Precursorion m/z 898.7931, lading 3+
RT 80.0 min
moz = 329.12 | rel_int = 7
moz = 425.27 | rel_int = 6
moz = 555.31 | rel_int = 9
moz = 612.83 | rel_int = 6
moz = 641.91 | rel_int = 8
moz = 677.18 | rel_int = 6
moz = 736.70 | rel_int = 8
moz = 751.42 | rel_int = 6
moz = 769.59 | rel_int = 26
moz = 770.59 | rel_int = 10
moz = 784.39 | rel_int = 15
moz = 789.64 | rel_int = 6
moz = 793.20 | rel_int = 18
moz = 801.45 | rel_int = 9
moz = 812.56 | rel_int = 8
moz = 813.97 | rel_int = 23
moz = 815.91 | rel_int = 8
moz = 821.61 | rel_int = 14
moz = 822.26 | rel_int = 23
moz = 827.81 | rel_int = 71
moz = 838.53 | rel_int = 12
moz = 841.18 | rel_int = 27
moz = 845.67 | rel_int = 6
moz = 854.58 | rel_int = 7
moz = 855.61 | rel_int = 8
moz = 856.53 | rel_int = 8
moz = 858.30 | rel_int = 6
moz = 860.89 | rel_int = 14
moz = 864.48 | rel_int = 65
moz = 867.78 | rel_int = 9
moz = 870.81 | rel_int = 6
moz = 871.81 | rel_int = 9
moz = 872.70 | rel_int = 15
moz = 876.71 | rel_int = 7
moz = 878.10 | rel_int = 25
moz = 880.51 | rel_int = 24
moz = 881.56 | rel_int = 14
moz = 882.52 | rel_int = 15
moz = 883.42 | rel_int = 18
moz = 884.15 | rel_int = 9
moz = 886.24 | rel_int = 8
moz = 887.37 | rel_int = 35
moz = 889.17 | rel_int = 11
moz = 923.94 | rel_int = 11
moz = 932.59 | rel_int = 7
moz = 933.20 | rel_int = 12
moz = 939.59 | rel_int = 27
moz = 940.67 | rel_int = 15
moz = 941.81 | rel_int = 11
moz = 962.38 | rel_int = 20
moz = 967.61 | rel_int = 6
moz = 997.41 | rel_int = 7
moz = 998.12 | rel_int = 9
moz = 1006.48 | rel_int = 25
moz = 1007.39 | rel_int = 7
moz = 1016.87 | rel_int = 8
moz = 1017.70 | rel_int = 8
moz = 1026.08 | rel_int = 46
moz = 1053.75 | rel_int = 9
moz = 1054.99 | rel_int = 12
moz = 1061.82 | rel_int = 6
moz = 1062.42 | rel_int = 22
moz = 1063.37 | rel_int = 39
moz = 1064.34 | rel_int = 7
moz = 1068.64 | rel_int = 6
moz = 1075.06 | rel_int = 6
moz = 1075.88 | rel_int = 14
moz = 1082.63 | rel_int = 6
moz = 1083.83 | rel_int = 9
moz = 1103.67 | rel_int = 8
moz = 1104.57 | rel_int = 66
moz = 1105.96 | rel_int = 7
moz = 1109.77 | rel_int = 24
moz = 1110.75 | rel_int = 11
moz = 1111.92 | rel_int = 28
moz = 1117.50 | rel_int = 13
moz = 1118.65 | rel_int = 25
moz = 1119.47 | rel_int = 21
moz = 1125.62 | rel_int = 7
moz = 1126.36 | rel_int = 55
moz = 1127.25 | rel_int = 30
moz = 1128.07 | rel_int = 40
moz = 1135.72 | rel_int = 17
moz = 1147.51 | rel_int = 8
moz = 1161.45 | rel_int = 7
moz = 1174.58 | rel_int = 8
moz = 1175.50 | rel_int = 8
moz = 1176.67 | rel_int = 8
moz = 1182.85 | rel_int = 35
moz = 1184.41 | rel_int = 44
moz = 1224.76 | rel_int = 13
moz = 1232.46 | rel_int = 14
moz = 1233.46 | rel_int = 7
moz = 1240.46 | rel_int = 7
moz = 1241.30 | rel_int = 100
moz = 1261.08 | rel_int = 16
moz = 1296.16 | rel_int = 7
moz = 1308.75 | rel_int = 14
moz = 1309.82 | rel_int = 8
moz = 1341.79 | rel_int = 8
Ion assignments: no assignments
Shortlist: no confident match
Observed mass: 2693.357 Da

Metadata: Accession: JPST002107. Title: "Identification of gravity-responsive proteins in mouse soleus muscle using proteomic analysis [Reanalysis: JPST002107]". Sample species: Mus musculus. Peptides were generated by digestion with trypsin. Which instrument and fragmentation? LTQ Orbitrap Elite and CID. MS2 resolution: low (0.5 m/z tolerance).